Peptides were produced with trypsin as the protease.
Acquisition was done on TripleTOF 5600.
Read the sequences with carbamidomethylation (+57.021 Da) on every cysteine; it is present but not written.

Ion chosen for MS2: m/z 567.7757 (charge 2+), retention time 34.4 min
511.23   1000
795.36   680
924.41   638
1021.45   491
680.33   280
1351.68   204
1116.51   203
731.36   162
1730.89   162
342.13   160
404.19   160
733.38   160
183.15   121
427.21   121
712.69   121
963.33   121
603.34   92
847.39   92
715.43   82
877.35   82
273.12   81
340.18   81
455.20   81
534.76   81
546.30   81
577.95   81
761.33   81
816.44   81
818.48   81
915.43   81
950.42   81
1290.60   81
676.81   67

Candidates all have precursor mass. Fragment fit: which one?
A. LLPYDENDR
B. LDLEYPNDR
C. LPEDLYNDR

Which one? C, LPEDLYNDR. The b and y ions that match come to 4 for A, 4 for B and 8 for C.

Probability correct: 99%
Assigned peaks: 404.19 is y3 +NDR, 680.33 is y5 +LY, 795.36 is y6 +D, 924.41 is y7 +E, 1021.45 is y8 +P, 511.23 is y8^2+, 340.18 is b3 +LPE, 731.36 is b6 +DLY, 273.12 is y2-NH3, 342.13 is int PED